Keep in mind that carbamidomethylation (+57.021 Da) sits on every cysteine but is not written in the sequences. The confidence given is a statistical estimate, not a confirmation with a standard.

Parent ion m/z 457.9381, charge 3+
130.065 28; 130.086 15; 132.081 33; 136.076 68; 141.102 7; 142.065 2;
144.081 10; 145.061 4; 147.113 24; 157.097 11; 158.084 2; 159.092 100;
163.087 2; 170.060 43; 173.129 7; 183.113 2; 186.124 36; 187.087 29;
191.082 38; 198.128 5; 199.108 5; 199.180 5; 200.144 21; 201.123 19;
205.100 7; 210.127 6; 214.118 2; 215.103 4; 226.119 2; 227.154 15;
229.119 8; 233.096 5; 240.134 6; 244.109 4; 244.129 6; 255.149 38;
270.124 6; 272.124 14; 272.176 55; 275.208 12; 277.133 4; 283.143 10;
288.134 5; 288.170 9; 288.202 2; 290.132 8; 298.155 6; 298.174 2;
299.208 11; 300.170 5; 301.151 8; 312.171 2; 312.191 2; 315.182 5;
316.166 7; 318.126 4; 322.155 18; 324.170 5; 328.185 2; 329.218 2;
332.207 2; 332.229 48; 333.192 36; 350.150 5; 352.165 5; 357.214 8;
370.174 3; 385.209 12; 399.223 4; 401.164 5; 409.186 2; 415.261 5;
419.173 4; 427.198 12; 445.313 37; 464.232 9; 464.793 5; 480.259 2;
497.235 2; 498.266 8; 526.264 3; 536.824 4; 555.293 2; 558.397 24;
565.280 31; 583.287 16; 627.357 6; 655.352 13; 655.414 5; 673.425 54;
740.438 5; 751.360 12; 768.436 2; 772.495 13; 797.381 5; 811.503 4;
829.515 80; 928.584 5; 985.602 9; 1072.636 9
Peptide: WISGVGVDLIGKK, probability 99%
Theoretical neutral mass: 1370.7922 Da
Mass error: +0.2 ppm
Share of listed intensity explained: 44%
Bond coverage: 11 of 12
Taxon: Cajanus cajan
Neutral mass: 1370.792 Da
Annotation: 159.092 -> immonium W, 829.515 -> y8+, 272.176 -> a2+, 673.425 -> y6+, 332.229 -> y3+, 445.313 -> y4+, 147.113 -> y1+, 558.397 -> y5+, 130.086 -> y1-NH3+, 272.124 -> internal-GVD, 772.495 -> y7+, 275.208 -> y2+, 385.209 -> internal-GVDL, 299.208 -> internal-IGK, 985.602 -> y10+, 1072.636 -> y11+, 357.214 -> internal-ISGV, 301.151 -> internal-SGVG, 244.129 -> internal-SGV, 415.261 -> y8++, 928.584 -> y9+, 464.793 -> y9++, 655.414 -> y6-H2O+, 300.170 -> b2+, 811.503 -> y8-H2O+, 536.824 -> y11++, 399.223 -> internal-DLIG, 226.119 -> internal-SGV-H2O, 214.118 -> internal-GVG, 328.185 -> internal-VDL

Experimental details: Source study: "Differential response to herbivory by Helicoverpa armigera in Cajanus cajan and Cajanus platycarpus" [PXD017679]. Sample source (organism): Cajanus cajan. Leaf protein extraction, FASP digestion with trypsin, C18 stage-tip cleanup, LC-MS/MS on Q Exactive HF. Sample conditions: material: leaf. Proteins were digested with trypsin. The peptides were measured on Q Exactive HF.